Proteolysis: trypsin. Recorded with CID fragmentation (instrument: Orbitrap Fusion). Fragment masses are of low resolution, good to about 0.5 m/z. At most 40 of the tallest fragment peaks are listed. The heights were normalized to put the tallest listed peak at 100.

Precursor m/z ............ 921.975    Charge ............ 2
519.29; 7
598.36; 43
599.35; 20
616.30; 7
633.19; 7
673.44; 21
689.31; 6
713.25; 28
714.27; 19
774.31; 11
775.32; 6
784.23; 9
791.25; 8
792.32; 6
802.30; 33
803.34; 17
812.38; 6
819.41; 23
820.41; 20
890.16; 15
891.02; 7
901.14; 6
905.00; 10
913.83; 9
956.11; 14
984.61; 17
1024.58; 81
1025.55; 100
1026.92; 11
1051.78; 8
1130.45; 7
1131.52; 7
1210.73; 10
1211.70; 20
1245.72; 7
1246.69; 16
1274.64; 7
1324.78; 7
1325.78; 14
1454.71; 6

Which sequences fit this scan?
YILENWPDVDPNVLR
Estimated probability: 99%

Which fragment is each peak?
598.36,y5
812.38,y7
1024.58,y9
1210.73,y10
784.23,y13^2
519.29,b4
633.19,b5
819.41,b6
1130.45,b9
1245.72,b10
616.30,b5-NH3
802.30,b6-NH3
599.35,y5+i
803.34,b6-NH3+i

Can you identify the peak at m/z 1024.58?
Peak at m/z 1024.58, assigned y9: the last 9 residues (PDVDPNVLR), charge 1+.

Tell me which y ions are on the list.
y5, y7, y9, y10 and y13.

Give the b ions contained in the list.
b4, b5, b6, b9 and b10.